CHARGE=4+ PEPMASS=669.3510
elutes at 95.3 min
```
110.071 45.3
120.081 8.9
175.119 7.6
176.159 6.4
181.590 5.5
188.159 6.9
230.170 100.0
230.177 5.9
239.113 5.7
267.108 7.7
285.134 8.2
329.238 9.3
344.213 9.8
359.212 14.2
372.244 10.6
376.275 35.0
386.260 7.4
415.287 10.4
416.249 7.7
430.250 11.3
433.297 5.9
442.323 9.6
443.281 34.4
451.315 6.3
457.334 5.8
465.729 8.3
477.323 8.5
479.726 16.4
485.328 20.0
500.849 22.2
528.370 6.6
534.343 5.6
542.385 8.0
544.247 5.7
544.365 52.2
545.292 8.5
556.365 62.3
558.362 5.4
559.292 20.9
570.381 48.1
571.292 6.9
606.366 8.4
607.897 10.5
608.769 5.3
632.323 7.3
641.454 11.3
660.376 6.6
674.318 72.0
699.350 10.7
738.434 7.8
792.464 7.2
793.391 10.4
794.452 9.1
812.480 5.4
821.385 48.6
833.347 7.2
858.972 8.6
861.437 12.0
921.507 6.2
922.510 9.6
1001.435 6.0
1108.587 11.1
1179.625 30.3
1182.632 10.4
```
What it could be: {"[TMT6plex]-EAEN[Deamidated]FHEEEDVDVK[TMT6plex]PAK[TMT6plex]": "99%"}
Formula: C109[13C]12H187N24[15N]3O40; Calculated mass: 2673.3742 Da; Error: +0.2 ppm; Matched intensity: 50%; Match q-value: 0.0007; Measured neutral mass: 2673.375 Da; Order not shown by the fragments: E9-D10, P15-A16
Assigned peaks:
immonium H: 110.07
immonium F: 120.08
whole tag: 230.17
b(1): 359.21
y(1): 376.28
b(2): 430.25
y(4)^2: 451.32
b(6)^2: 479.73
y(5)^2: 500.85
b(7)^2: 544.25
y(3): 544.37
y(6)^2: 558.36
b(3): 559.29
y(7)^2: 607.90
b(8)^2: 608.77
b(4): 674.32
a(5): 793.39
y(10)^2: 794.45
b(5): 821.39
y(11)^2: 858.97

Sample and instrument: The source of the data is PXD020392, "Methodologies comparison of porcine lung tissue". This sample is of Sus scrofa domesticus origin. Experimental condition: material: lung tissue; tmt mix: control and hydrogen sulfide inhalation lung samples; fraction: fraction 4. The peptides result from digestion with trypsin. Note that the data were acquired on Orbitrap Fusion Lumos with HCD fragmentation.